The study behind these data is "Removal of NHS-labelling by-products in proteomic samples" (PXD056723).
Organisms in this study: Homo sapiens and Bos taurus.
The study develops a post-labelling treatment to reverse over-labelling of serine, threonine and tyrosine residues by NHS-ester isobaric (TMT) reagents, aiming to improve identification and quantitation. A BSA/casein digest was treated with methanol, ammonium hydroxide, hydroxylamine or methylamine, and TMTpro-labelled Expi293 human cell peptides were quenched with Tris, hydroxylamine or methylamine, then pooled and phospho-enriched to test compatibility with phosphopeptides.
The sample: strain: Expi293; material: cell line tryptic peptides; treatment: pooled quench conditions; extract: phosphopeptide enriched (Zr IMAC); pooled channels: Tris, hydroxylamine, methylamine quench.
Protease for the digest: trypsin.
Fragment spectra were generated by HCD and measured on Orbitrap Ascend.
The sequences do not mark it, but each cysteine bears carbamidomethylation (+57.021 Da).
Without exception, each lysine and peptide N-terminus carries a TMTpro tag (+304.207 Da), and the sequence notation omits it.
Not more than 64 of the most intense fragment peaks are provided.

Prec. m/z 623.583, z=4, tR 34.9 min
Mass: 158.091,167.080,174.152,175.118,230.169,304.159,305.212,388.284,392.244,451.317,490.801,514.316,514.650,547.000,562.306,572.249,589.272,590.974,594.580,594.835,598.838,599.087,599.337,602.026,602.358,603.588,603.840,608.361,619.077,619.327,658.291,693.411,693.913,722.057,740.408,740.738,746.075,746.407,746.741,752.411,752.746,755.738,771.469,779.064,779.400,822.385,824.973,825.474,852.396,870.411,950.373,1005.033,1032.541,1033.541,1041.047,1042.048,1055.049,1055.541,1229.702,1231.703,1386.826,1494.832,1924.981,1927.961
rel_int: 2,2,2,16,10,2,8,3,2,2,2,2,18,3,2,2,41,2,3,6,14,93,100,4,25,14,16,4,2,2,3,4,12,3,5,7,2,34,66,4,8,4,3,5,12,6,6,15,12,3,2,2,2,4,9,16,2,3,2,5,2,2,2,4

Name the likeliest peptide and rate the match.
GKGEKEPPS[Phospho]PGMER (prob. 99%)

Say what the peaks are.
  158.09 y1-NH3
  175.12 y1
  304.16 y2
  305.21 tag ion
  490.80 b4++
  514.65 b6+++
  547.00 b7+++
  572.25 y5-NH3
  589.27 y5
  599.09 parent-H3PO4++++
  599.34 parent-H3PO4++++ isotope
  619.08 parent-H2O++++
  619.33 parent-NH3++++
  658.29 y6-H3PO4
  771.47 b6++
  852.40 y8-H3PO4
  950.37 y8

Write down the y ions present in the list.
y1, y2, y5 and y8.

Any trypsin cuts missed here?
2; cleavage was missed after K2 and K5.